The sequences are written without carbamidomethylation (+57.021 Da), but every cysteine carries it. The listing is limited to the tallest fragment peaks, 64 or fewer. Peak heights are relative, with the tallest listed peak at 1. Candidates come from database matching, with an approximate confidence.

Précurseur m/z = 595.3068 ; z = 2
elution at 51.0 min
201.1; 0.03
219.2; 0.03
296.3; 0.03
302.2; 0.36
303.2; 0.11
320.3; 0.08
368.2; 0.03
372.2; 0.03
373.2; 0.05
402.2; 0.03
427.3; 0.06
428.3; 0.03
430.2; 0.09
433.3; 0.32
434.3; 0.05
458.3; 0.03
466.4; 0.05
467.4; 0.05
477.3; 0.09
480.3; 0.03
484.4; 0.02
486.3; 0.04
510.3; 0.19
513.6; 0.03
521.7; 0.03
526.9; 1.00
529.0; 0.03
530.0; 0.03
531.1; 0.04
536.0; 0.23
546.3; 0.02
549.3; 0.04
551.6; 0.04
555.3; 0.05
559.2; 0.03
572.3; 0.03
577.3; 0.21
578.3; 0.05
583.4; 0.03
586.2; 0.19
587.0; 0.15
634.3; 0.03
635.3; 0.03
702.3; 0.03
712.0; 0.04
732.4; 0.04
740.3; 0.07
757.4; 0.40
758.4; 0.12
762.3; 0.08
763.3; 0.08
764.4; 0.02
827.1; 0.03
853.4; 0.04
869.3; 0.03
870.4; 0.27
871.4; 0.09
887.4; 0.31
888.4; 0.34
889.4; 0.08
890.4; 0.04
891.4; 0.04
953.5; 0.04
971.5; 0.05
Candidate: SNQQEGIITVT
Confidence: confident
Modified residues: none
Formula: C49H84N14O20
From protein: Pro-epidermal growth factor (EGF, P01133)
Taxon: Homo sapiens
Precursor neutral mass: 1188.599 Da
Fragment ions: 201.1: y2-H2O, 219.2: y2, 302.2: a3, 320.3: y3, 430.2: a4, 433.3: y4, 434.3: y4 isotope, 458.3: b4, 546.3: y5, 559.2: a5, 586.2: precursor-H2O++, 732.4: y7, 740.3: b7-NH3, 757.4: b7, 758.4: b7 isotope, 853.4: b8-NH3, 870.4: b8, 871.4: b8 isotope, 953.5: b9-H2O

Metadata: Sampled organism(s): Homo sapiens. Sample conditions: method: Orbitrap Fusion Lumos, chymotrypsin digest, CID. The digestion used chymotrypsin. Fragmented by CID. Expect fragment mass errors of up to 0.5 m/z.